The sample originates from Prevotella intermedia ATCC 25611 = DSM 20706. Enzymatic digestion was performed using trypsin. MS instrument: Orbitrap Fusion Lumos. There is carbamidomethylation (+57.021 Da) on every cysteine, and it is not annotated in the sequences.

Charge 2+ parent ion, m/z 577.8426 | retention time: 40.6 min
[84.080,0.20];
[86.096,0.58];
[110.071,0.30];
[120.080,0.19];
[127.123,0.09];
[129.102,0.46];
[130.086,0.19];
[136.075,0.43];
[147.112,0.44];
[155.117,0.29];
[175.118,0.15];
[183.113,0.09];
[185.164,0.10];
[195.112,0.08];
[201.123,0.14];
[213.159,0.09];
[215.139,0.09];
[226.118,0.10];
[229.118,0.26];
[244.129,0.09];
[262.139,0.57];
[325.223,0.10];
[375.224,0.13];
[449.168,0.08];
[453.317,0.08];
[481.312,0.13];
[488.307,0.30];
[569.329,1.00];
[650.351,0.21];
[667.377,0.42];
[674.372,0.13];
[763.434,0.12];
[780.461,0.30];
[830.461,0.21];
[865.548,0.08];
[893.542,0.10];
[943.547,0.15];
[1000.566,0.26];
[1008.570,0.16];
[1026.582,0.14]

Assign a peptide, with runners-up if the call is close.
#1 [Delta:H(2)C(2)]-KGLGVADLLDK (prob. 85%)
#2 another sequence or form (prob. 15%)

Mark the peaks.
84.080 -> Imm-K-NH3, 86.096 -> Imm-L/I, 127.123 -> a1, 129.102 -> y1-H2O, 130.086 -> y1-NH3, 147.112 -> y1, 155.117 -> b1, 195.112 -> b2-NH3, 201.123 -> internal-DL-CO, 229.118 -> internal-DL, 244.129 -> y2-H2O, 262.139 -> y2, 325.223 -> b3, 375.224 -> y3, 453.317 -> a5, 481.312 -> b5, 488.307 -> y4, 569.329 -> precursor-NH3 2+, 650.351 -> b7-NH3, 667.377 -> b7, 674.372 -> y6, 763.434 -> b8-NH3, 780.461 -> b8, 830.461 -> y8, 865.548 -> a9, 893.542 -> b9, 943.547 -> y9, 1000.566 -> y10, 1008.570 -> b10

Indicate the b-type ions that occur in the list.
b1, b3, b5, b7, b8, b9 and b10.